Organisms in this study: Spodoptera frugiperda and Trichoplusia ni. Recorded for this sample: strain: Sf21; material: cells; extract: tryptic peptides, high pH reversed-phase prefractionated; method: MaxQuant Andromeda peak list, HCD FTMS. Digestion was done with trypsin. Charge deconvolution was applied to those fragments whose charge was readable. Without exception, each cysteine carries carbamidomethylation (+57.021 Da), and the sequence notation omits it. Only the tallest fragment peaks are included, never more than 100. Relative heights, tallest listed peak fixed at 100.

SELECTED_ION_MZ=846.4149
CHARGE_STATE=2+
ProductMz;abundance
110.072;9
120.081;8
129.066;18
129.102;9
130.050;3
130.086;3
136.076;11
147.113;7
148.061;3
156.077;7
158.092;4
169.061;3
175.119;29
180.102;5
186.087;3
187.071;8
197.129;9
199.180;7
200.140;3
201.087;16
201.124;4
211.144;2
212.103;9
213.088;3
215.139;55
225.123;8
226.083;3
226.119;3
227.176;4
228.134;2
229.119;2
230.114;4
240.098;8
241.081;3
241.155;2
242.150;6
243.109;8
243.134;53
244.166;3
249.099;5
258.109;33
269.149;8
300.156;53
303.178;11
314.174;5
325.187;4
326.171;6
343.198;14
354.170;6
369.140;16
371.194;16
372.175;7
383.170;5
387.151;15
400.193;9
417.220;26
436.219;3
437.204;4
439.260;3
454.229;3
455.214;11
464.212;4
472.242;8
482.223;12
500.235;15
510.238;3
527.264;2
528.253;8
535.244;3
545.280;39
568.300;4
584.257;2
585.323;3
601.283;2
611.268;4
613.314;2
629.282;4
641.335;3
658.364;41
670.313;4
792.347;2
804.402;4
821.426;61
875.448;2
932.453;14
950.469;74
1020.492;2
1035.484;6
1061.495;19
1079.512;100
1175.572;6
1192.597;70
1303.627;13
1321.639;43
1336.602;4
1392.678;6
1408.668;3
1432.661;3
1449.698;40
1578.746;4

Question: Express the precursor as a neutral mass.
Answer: Applying (m/z − 1.00728) × 2 yields 1690.815 Da.

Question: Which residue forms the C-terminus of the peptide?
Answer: The residue is arginine (R).

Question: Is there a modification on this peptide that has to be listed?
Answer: None to report.

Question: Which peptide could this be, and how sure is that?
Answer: LEGAELEEYLQNQR
How sure: firm
Lower-ranked matches: none close

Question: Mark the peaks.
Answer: {"internal GA": 129.07, "immonium Y": 136.08, "y1-NH3": 158.09, "internal EG-H2O": 169.06, "y1": 175.12, "internal EG": 187.07, "internal AE": 201.09, "a2": 215.14, "b2-H2O": 225.12, "internal EGA-H2O": 240.10, "internal LQ": 242.15, "internal QN": 243.11, "b2": 243.13, "internal EGA": 258.11, "b3": 300.16, "y2": 303.18, "internal AEL": 314.17, "a4": 343.20, "b4": 371.19, "internal ELE": 372.18, "internal EGAE": 387.15, "y3-NH3": 400.19, "y3": 417.22, "a5": 472.24, "b5-H2O": 482.22, "b5": 500.24, "y4-NH3": 528.25, "internal LEEY": 535.24, "y4": 545.28, "a6": 585.32, "b6": 613.31, "y5-NH3": 641.34, "y5": 658.36, "y6-NH3": 804.40, "y6": 821.43, "y7-H2O": 932.45, "y7": 950.47, "y8-H2O": 1061.50, "y8": 1079.51, "y9-NH3": 1175.57, "y9": 1192.60, "y10-H2O": 1303.63, "y10": 1321.64, "y11": 1392.68, "y12-NH3": 1432.66, "y12": 1449.70, "y13": 1578.75}

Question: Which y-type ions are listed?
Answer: y1, y2, y3, y4, y5, y6, y7, y8, y9, y10, y11, y12 and y13.

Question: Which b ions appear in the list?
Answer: b2, b3, b4, b5 and b6.

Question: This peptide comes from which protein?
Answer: Cleavage and polyadenylation specificity factor subunit 2 (LOC118275421, A0A9R0DDK4, Spodoptera frugiperda), residues 387 to 400; number of other genes with the same peptide: 1.